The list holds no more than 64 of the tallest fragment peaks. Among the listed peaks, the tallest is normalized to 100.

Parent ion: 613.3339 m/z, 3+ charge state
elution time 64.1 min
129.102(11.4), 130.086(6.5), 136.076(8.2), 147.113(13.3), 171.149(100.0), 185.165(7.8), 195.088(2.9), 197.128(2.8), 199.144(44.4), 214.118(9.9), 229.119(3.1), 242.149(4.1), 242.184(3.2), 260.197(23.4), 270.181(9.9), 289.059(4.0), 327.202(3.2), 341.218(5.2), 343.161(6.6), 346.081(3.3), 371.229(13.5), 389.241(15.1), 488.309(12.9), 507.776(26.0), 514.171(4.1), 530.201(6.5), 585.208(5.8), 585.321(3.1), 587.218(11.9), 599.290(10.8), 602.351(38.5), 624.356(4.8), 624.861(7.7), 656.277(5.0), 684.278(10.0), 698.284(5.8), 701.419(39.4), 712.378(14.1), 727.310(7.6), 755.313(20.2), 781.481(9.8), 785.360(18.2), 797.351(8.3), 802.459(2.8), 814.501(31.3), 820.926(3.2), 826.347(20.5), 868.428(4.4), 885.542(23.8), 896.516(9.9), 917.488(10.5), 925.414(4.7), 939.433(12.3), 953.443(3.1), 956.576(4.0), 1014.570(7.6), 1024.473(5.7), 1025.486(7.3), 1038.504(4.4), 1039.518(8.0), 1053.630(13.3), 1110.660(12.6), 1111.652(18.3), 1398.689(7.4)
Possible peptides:
- VVAAVC[+47.9847]HGPAALVNVELK, probability 90%
Monoisotopic mass: 1836.9768 Da
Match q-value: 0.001
Organism: Sordaria macrospora
Neutral mass: 1836.980 Da
Residues the ladder does not order: V5-C6
Peak assignments: 147.113 -> y(1); 260.197 -> y(2); 389.241 -> y(3); 488.309 -> y(4); 602.351 -> y(5); 701.419 -> y(6); 814.501 -> y(7); 885.542 -> y(8); 956.576 -> y(9); 1053.630 -> y(10); 1110.660 -> y(11); 624.356 -> y(12)²⁺; 199.144 -> b(2); 270.181 -> b(3); 341.218 -> b(4); 785.360 -> b(8); 953.443 -> b(10); 129.102 -> y(1)-H2O; 130.086 -> y(1)-NH3; 371.229 -> y(3)-H2O; 585.321 -> y(5)-NH3; 171.149 -> a(2); 242.184 -> a(3); 195.088 -> HG internal; 214.118 -> VN internal; 229.119 -> VE internal; 242.149 -> VAA internal; 289.059 -> C[+47.9847]H internal; 327.202 -> LVN internal; 343.161 -> NVE internal; 346.081 -> C[+47.9847]HG internal

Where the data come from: The origin of the sample is Sordaria macrospora. Sample conditions: strain: R19027 (wild type); genotype: wild type; genome: PRJNA391581; material: mycelium; time: 7 days; medium: BMM liquid medium; method: trypsin digestion, pH 8. The proteins were cleaved with trypsin.